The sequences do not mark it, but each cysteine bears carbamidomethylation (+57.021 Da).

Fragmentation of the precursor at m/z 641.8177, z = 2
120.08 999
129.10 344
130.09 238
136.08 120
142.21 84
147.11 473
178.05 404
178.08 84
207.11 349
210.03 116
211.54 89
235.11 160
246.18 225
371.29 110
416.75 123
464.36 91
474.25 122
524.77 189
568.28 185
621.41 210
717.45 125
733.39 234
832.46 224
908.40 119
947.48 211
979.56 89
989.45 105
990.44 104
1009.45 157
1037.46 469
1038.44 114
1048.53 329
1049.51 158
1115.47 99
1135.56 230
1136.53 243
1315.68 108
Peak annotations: y1 = 147.11 | y2 = 246.18 | y6 = 733.39 | y7 = 832.46 | y8 = 947.48 | y8++ = 474.25 | y9 = 1048.53 | y9++ = 524.77 | y10 = 1135.56 | y10++ = 568.28 | b2 = 235.11 | b8 = 908.40 | b9 = 1037.46 | b10 = 1136.53 | y1-H2O = 129.10 | y1-NH3 = 130.09 | a2 = 207.11 | imm. F = 120.08
Top candidate: FSTDVSRDEVK
How sure: 0.99
PTMs: none; Elemental formula: C54H87N15O21; Monoisotopic mass: 1281.6201 Da; Precursor mass error: +0.6 ppm; Explained intensity: 68%; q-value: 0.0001; Observed mass: 1281.621 Da

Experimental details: The proteins had been digested by trypsin. Instrument and fragmentation method: Q Exactive, HCD.